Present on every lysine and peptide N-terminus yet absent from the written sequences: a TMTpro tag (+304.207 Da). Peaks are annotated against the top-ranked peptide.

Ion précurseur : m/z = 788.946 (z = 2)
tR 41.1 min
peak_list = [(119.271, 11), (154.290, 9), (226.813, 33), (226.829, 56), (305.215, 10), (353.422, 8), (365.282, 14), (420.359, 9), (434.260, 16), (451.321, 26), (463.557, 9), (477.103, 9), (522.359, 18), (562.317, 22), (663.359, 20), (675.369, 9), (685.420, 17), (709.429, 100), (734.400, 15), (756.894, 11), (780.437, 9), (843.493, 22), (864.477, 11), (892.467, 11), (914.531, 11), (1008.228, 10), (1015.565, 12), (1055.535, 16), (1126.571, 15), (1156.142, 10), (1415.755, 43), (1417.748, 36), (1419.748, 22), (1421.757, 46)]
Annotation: 451.32 = y1, 522.36 = y2, 685.42 = y3, 843.49 = y5, 914.53 = y6, 1015.57 = y7, 434.26 = b1, 562.32 = b2, 663.36 = b3, 734.40 = b4, 892.47 = b6, 1055.54 = b7, 1126.57 = b8, 864.48 = a6, 780.44 = p-NH3++, 305.22 = tag ion
Likeliest peptide: EQTAGTYAK
Probability: 99%
Alternatives: none found
PTMs: only the fixed ones | Monoisotopic mass: 1575.8754 Da | Cleavages seen: 7 of 8 | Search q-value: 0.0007 | Neutral mass: 1575.877 Da

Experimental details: The protease used was trypsin. Instrument for these spectra: Orbitrap Fusion Lumos.